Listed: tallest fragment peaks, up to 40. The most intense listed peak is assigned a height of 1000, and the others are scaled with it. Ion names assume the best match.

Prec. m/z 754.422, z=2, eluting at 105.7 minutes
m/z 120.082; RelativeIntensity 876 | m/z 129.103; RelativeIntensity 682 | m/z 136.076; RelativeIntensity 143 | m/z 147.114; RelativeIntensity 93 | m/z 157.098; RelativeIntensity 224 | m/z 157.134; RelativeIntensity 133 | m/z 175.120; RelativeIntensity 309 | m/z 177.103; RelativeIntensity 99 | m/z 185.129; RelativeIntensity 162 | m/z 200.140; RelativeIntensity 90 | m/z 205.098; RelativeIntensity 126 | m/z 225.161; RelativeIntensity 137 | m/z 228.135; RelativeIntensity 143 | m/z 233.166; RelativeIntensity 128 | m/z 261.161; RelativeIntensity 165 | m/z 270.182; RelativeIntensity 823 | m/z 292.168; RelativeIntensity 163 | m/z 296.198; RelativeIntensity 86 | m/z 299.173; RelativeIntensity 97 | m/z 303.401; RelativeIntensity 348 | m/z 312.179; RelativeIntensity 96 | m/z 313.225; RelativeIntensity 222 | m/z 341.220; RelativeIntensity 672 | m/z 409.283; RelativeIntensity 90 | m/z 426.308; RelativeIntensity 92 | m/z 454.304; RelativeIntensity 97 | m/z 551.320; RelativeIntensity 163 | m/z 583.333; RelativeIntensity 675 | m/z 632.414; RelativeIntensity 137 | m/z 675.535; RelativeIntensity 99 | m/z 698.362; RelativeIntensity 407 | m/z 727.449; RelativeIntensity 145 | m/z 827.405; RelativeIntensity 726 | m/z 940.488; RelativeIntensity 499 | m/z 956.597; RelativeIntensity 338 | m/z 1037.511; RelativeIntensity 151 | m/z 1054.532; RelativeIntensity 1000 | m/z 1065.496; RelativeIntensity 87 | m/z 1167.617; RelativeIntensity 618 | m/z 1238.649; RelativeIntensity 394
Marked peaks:
129.103: a2
157.098: b2
157.134: int. LA-CO
175.120: y1
185.129: int. LA
200.140: int. LN-CO
228.135: int. LN
270.182: b3
299.173: int. ALN
312.179: y2
313.225: a4
341.220: b4
426.308: a5
454.304: b5
551.320: b6-NH3
583.333: y5
698.362: y6
827.405: y7
940.488: y8
1037.511: y9-NH3
1054.532: y9
1167.617: y10
1238.649: y11
ID: GVLALNLEDGTLHR - 0.99
Modified residues: none
Calculated monoisotopic mass: 1506.8154 Da
Intensity explained: 72%
Cleavages seen: 10 of 13
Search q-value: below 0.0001
Protein: Succinate dehydrogenase [ubiquinone] flavoprotein subunit, mitochondrial (SdhA, Q94523)
Protein positions: 230-243
Taxon: Drosophila melanogaster
Measured neutral mass: 1506.829 Da

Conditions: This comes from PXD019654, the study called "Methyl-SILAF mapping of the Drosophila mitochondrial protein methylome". The sample is from Drosophila melanogaster. Peptides were produced with trypsin as the protease. Acquired with HCD fragmentation.